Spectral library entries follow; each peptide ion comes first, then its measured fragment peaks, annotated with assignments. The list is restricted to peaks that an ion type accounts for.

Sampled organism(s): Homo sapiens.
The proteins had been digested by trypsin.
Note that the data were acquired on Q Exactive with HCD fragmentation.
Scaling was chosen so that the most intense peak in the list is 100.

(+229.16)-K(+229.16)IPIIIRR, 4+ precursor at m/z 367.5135
m=158.09;h=7 <y1-NH3>
m=175.12;h=67 <y1>
m=183.15;h=12 <internal IP-CO>
m=211.14;h=9 <internal IP>
m=230.17;h=44 <whole tag>
m=294.22;h=42 <b1++>
m=350.76;h=100 <b2++>
m=384.27;h=30 <y6++>
m=427.28;h=14 <y3-NH3>
m=444.30;h=7 <y3>
m=455.83;h=32 <b4++>
m=512.37;h=7 <b5++>
m=540.36;h=25 <y4-NH3>
m=557.39;h=17 <y4>
m=593.41;h=7 <internal PIIIR>
m=653.45;h=7 <y5-NH3>
m=750.50;h=11 <y6-NH3>
m=767.52;h=8 <y6>
Estimated confidence: 0.99

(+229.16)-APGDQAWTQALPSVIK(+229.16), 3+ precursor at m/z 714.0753
m=159.09;h=52 <immonium W>
m=167.08;h=9 <internal PS-H2O>
m=185.09;h=8 <internal PS>
m=212.10;h=7 <internal TQ-H2O>
m=230.11;h=15 <internal TQ>
m=230.17;h=39 <whole tag>
m=266.15;h=7 <internal PSV-H2O>
m=273.21;h=5 <a1>
m=284.16;h=9 <internal PSV>
m=301.15;h=10 <internal TQA>
m=301.21;h=19 <b1>
m=376.28;h=56 <y1>
m=489.36;h=39 <y2>
m=570.31;h=36 <b4>
m=588.43;h=18 <y3>
m=675.46;h=17 <y4>
m=698.37;h=26 <b5>
m=741.41;h=10 <a6>
m=769.40;h=77 <b6>
m=772.51;h=100 <y5>
m=955.49;h=17 <b7>
m=1056.53;h=6 <b8>
Estimated confidence: 0.99

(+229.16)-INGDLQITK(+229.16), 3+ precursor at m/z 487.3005
m=230.17;h=31 <whole tag>
m=239.16;h=2 <y2++>
m=315.26;h=6 <a1>
m=343.25;h=11 <b1>
m=350.73;h=2 <y4-H2O++>
m=376.28;h=30 <y1>
m=457.30;h=9 <b2>
m=459.31;h=1 <y2-H2O>
m=477.32;h=65 <y2>
m=514.32;h=9 <b3>
m=572.40;h=1 <y3-H2O>
m=590.41;h=26 <y3>
m=612.32;h=4 <b4-NH3>
m=629.35;h=100 <b4>
m=701.44;h=5 <y4-NH3>
m=714.43;h=3 <a5>
m=718.46;h=2 <y4>
m=742.43;h=13 <b5>
m=842.49;h=2 <a6>
m=870.49;h=14 <b6>
Estimated confidence: 0.99

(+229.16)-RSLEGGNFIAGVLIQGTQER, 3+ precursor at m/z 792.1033
m=120.08;h=44 <immonium F>
m=175.12;h=29 <y1>
m=230.17;h=34 <whole tag>
m=472.26;h=84 <b7++>
m=545.80;h=100 <b8++>
m=590.29;h=34 <y5>
m=602.34;h=48 <b9++>
m=637.86;h=36 <b10++>
m=666.37;h=70 <b11++>
m=701.32;h=15 <y6-NH3>
m=715.90;h=16 <b12++>
m=718.35;h=44 <y6>
m=831.43;h=48 <y7>
m=915.52;h=10 <a7>
m=926.49;h=13 <b7-NH3>
m=943.52;h=49 <b7>
m=944.52;h=68 <y8>
m=1043.59;h=11 <y9>
m=1062.59;h=39 <a8>
m=1090.59;h=38 <b8>
m=1100.61;h=54 <y10>
m=1171.64;h=78 <y11>
m=1284.73;h=10 <y12>
m=1331.73;h=18 <b11>
Estimated confidence: 0.99

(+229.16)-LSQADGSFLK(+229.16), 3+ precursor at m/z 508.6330
m=120.08;h=53 <immonium F>
m=230.17;h=41 <whole tag>
m=315.26;h=8 <a1>
m=343.25;h=19 <b1>
m=376.28;h=100 <y1>
m=412.28;h=7 <b2-H2O>
m=430.29;h=16 <b2>
m=489.36;h=65 <y2>
m=530.35;h=8 <a3>
m=540.33;h=5 <b3-H2O>
m=558.35;h=33 <b3>
m=612.36;h=5 <b4-NH3>
m=629.38;h=12 <b4>
m=636.43;h=14 <y3>
m=744.41;h=20 <b5>
m=801.43;h=12 <b6>
m=860.47;h=9 <a7>
m=870.45;h=19 <b7-H2O>
m=888.46;h=13 <b7>
Estimated confidence: 0.99